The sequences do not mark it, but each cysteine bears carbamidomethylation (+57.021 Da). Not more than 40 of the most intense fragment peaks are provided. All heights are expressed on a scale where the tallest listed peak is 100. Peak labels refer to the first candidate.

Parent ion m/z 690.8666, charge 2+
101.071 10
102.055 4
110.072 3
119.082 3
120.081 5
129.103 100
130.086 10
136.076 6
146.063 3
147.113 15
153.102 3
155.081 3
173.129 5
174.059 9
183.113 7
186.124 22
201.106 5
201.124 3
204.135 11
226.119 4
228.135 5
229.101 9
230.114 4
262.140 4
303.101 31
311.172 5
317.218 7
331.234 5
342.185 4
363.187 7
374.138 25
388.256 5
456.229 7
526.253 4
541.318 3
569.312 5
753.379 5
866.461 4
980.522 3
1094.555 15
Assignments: 147.11 is y1 +K, 262.14 is y2 +D, 363.19 is y3 +T, 526.25 is y4 +Y, 753.38 is y6 +NL, 866.46 is y7 +I, 1094.56 is y9 +PM, 129.10 is y1-H2O, 130.09 is y1-NH3, 136.08 is imm(Y)
ID: TGKPMINLYTDK [0.99]
Mods: none
Molecular formula: C61H101N15O19S
Monoisotopic mass: 1379.7119 Da
Matched intensity: 44%
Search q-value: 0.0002
Source protein: TAF15 RNA polymerase II, TATA box binding protein (TBP)-associated factor (Taf15, Q8BQ46)
Residues: 264-275
Observed mass: 1379.719 Da

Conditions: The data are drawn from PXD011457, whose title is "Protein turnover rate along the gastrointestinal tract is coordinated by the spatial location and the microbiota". Sample source (organism): Mus musculus. Sample conditions: fraction: SAX fraction pH 11. Enzyme used for proteolysis: trypsin. The method of fragmentation was HCD.